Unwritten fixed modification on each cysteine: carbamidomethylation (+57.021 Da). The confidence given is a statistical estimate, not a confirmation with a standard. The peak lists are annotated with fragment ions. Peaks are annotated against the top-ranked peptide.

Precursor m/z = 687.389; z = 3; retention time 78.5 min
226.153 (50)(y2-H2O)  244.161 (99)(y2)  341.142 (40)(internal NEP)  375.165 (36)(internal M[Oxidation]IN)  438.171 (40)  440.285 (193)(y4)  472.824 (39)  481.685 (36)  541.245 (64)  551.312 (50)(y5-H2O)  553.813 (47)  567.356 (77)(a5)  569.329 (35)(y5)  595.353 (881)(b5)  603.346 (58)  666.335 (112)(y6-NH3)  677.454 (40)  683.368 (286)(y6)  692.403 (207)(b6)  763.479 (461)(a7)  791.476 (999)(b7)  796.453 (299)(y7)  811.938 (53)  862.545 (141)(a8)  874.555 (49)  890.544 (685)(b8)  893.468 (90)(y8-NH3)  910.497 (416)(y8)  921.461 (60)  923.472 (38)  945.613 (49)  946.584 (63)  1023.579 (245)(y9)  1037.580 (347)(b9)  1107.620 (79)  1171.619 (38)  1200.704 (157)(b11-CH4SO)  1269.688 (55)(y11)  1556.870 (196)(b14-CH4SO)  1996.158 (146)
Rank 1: DLRPIPVVM[Oxidation]INLNEPVPK
Assignment confidence: 99%
Modified residues: oxidation on M9
Intensity explained: 87%
Bonds covered: 11 of 17
Measured neutral mass: 2059.145 Da

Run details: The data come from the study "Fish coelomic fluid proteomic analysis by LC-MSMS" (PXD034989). The peptides come from proteins digested with trypsin. The spectra were recorded on timsTOF Pro.